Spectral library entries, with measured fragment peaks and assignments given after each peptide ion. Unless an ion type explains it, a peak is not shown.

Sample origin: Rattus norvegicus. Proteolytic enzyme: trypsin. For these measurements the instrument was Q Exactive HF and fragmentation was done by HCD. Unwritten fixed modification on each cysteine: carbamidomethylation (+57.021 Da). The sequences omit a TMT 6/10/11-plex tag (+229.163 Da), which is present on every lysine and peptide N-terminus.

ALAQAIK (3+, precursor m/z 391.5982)
101.07 19 immonium Q
200.10 2 AQ internal
230.17 26 intact tag
245.18 3 y2(2+)
273.21 3 a1
301.21 13 b1
376.28 100 y1
386.30 3 a2
414.29 39 b2
457.33 3 a3
485.33 42 b3
489.36 39 y2
560.40 21 y3
585.39 4 a4
613.39 27 b4
667.40 4 b5-NH3
671.42 7 y4-NH3
684.43 12 b5
ID confidence: fairly confident, 90%
Not ruled out: ALAQALK [doubtful, 5%]

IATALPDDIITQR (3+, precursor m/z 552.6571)
101.07 4 immonium Q
175.12 17 y1
185.09 8 PD-CO internal
213.09 16 PD internal
230.11 4 TQ internal
230.17 12 intact tag
286.15 4 y2-NH3
303.18 5 y2
315.26 5 a1
328.11 32 PDD internal
343.25 11 b1
387.20 4 y3-NH3
404.23 23 y3
414.29 7 b2
441.20 8 LPDD internal
479.25 12 y8(2+)
497.33 11 b3-H2O
515.34 29 b3
517.31 34 y4
568.37 15 b4-H2O
586.38 100 b4
630.39 21 y5
699.46 47 b5
745.42 27 y6
860.45 31 y7
957.50 42 y8
1026.57 6 b8
ID confidence: confident, 99%